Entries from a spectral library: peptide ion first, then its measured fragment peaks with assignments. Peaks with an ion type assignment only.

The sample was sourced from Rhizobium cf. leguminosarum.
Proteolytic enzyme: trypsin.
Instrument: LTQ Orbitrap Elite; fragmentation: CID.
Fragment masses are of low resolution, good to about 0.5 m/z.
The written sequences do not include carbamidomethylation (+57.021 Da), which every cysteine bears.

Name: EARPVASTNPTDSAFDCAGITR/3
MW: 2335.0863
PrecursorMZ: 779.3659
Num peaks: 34
275.93 12 y2
389.02 8 y3
446.15 19 y4
517.20 17 y5
518.15 8 y5 13C
620.19 11 b12++
654.83 17 b13-H2O++
663.64 11 b13++
677.27 20 y6
678.18 7 y6 13C
690.19 55 b14-H2O++
699.26 74 b14++
705.76 37 y13++
792.21 61 y7
793.29 14 y7 13C
813.29 8 y15++
830.61 15 b16++
901.28 9 b17-H2O++
908.42 8 b9-H2O
910.29 11 b17++
926.37 41 b9
927.38 17 b9 13C
939.38 100 y8
940.37 37 y8 13C
945.87 27 b18++
974.79 15 b19++
1010.39 12 y9
1011.32 7 y9 13C
1021.86 8 b20-H2O++
1031.38 35 b20++
1081.91 14 b21++
1097.46 15 y10
1098.51 9 y10 13C
1212.47 14 y11
Confidence in the match: 0.99

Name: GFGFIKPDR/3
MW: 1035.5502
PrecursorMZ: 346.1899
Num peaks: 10
119.83 6 immonium F
174.85 4 y1
176.86 21 a2
204.85 14 b2 or b4++
314.59 2 y5++
325.51 3 b6++
327.10 3 y8+++
340.07 6 precursor-H2O+++
387.09 3 y3
416.59 100 y7++
Confidence in the match: 0.99

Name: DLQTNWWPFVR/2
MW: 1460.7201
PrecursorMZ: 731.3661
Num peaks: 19
518.21 100 y4
519.17 6 y4 13C
554.17 5 b5-H2O
704.35 39 y5
705.34 8 y5 13C
722.35 16 precursor-H2O++
740.21 4 b6-H2O
741.28 6 b6-NH3
758.34 18 b6
890.38 20 y6
926.43 12 b7-H2O
927.44 34 b7-NH3
928.39 10 b7-NH3 13C
944.43 35 b7
945.38 9 b7 13C
1105.58 16 y8
1270.58 5 b10-NH3
1287.60 13 b10
1288.47 4 b10 13C
Confidence in the match: 0.99

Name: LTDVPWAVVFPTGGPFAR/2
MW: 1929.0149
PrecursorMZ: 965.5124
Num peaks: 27
751.36 40 y14++
765.29 6 b7-H2O
783.27 7 b7
800.88 5 y15++
802.33 84 y8
803.34 40 y8 13C
864.39 12 b8-H2O
882.37 20 b8
883.39 7 b8 13C
908.87 4 y17++
931.46 6 y9-H2O
949.38 100 y9
950.37 39 y9 13C
981.44 19 b9
982.55 5 b9 13C
1048.44 47 y10
1049.44 23 y10 13C
1110.54 5 b10-H2O
1128.54 43 b10
1147.54 27 y11
1148.56 18 y11 13C
1218.53 10 y12
1326.63 5 b12
1383.72 5 b13
1404.62 8 y13
1501.74 43 y14
1502.72 39 y14 13C
Confidence in the match: 0.99